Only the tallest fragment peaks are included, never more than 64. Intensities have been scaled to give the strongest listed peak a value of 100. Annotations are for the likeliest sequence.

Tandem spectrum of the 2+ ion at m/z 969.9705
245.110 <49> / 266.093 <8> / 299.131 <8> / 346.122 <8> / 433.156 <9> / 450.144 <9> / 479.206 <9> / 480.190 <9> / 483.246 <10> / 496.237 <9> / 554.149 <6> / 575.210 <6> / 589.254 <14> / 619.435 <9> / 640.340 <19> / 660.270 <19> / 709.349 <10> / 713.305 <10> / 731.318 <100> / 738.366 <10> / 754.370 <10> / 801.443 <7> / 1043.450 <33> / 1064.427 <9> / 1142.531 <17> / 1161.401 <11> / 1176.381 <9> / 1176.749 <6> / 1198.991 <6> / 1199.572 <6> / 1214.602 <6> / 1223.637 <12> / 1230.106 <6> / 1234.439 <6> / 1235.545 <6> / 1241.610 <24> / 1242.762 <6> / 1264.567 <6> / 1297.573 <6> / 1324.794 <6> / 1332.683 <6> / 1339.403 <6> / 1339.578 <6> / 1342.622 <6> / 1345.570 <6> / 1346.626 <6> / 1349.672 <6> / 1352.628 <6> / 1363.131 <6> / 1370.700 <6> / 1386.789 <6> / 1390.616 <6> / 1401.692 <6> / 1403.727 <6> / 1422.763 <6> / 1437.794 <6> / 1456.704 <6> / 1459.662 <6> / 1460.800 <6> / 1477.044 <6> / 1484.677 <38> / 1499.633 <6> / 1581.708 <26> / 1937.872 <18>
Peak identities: 245.110: y2 +PE, 660.270: b7, 731.318: b8 +A, 1043.450: b11 +PTN, 1142.531: b12 +V, 1241.610: b13 +V, 1484.677: b15 +EN, 1581.708: b16 +P, 1332.683: y13-H2O, 713.305: b8-H2O, 1352.628: b14-H2O
Shortlist:
  [-17.0265]-QPGEGHAAPTNVVENPLPE - 0.90
Modified residues: cyclisation to pyroglutamate on the N-terminus
Calculated mass: 1937.9119 Da
Backbone bonds with an ion: 8 of 18
Protein match: Hepatocyte growth factor-regulated tyrosine kinase substrate (HGS, O14964)
Neutral mass: 1937.926 Da
Residues whose order the peaks leave open: Q1-A7, P9-N11, E14-N15, P18-E19

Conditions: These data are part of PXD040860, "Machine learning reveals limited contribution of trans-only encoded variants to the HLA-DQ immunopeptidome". Source species: Homo sapiens. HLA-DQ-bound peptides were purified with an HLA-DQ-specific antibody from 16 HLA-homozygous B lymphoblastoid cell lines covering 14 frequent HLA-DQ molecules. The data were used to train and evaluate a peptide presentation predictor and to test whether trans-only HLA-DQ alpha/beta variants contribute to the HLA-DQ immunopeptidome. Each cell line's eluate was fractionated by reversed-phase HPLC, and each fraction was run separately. The sample: run type: fraction series; strain: IHW09023; material: HLA-homozygous B lymphoblastoid cells; medium: RPMI with 15% fetal bovine serum and sodium pyruvate; extract: HLA-DQ-bound peptides (SPVL3 antibody affinity eluate); fraction: RP-HPLC fraction 20. Enzyme field: none; sample not digested. Measured on TripleTOF 5600.